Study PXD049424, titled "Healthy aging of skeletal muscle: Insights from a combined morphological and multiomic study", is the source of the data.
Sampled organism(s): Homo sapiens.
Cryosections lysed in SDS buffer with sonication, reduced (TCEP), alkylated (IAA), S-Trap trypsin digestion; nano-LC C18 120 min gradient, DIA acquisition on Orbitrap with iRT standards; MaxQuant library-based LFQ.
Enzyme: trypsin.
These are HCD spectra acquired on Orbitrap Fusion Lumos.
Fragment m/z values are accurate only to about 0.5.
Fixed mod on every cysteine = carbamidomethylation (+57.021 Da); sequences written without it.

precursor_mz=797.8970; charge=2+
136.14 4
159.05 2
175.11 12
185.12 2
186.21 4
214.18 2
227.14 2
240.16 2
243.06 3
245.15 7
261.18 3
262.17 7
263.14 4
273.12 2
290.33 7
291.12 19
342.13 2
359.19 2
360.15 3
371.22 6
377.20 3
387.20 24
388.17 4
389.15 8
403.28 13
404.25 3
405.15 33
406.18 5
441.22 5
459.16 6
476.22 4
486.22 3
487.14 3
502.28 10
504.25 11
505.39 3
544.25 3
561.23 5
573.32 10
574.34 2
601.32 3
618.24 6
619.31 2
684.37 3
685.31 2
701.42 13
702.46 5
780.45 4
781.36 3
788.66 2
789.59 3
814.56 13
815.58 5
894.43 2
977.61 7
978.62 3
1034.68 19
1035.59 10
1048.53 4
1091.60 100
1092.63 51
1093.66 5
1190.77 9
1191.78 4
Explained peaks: 136.14: imm. Y | 175.11: y1 | 291.12: b2 | 377.20: a3 | 387.20: b3-H2O | 403.28: y3 | 404.25: y3 isotope | 405.15: b3 | 406.18: b3 isotope | 476.22: a4 | 486.22: b4-H2O | 487.14: b4-NH3 | 502.28: y4 | 504.25: b4 | 505.39: b4 isotope | 544.25: b5-NH3 | 561.23: b5 | 573.32: y5 | 574.34: y5 isotope | 601.32: b6-NH3 | 618.24: b6 | 619.31: b6 isotope | 684.37: y6-NH3 | 701.42: y6 | 702.46: y6 isotope | 781.36: b7 | 814.56: y7 | 815.58: y7 isotope | 894.43: b8 | 977.61: y8 | 978.62: y8 isotope | 1034.68: y9 | 1035.59: y9 isotope | 1091.60: y10 | 1092.63: y10 isotope | 1190.77: y11 | 1191.78: y11 isotope
Matches: {"[Formyl]-DFNVGGYIQAVLDR": "40%"}